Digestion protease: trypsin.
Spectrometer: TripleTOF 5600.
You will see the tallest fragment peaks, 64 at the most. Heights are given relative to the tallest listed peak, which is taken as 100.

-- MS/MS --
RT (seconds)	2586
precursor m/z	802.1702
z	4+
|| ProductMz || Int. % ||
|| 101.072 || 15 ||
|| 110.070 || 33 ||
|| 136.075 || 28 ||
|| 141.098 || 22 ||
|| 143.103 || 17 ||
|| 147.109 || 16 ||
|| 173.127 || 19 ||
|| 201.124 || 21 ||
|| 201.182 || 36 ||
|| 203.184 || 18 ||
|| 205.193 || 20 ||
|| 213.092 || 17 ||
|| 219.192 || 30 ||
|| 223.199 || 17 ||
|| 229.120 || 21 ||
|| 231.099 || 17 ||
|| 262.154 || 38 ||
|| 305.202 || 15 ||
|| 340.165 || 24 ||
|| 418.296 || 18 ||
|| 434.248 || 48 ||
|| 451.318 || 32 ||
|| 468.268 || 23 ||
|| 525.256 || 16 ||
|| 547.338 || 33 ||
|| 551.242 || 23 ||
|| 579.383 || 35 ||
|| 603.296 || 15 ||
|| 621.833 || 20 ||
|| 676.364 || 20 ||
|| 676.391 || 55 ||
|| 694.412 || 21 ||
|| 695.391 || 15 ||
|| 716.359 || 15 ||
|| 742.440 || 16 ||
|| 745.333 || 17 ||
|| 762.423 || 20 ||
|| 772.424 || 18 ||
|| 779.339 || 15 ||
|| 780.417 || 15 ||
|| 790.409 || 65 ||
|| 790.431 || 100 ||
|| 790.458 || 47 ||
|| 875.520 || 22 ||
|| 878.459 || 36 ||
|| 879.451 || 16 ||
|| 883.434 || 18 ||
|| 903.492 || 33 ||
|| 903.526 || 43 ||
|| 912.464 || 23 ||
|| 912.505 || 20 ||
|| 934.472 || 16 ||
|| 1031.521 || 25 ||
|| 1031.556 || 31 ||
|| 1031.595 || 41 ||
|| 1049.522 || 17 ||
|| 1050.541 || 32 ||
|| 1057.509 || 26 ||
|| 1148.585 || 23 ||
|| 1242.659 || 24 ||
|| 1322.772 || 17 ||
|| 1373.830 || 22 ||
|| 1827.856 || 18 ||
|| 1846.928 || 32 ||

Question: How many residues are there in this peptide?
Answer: Number of residues: 23.

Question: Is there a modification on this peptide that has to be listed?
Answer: Yes. Mods: an iTRAQ 8-plex tag on the N-terminus and an iTRAQ 8-plex tag on K23.

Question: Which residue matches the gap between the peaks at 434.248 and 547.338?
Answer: A gap of 113.090 fits leucine or isoleucine (L/I), residue mass 113.084.

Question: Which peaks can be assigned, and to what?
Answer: 101.072 immonium Q | 110.070 immonium H | 434.248 b1+ | 451.318 y1+ | 547.338 b2+ | 579.383 y3+ | 676.391 b3+ | 694.412 y4+ | 762.423 a4+ | 772.424 b4-H2O+ | 790.431 b4+ | 903.492 b5+ | 912.464 y6+ | 1031.521 y7-H2O+ | 1031.556 b6+ | 1049.522 y7+ | 1148.585 y8+ | 1242.659 b8-H2O+ | 1846.928 y14+

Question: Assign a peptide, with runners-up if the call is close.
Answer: [iTRAQ8plex]-ELENLQQTVEELQAQVHSMDGAK[iTRAQ8plex]
Probability: 0.99
Close rivals: none found

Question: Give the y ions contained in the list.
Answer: y1, y3, y4, y6, y7, y8 and y14.

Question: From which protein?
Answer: GRIP1 associated protein 1 (GRIPAP1, A0ABI7W379), residues 500 to 522.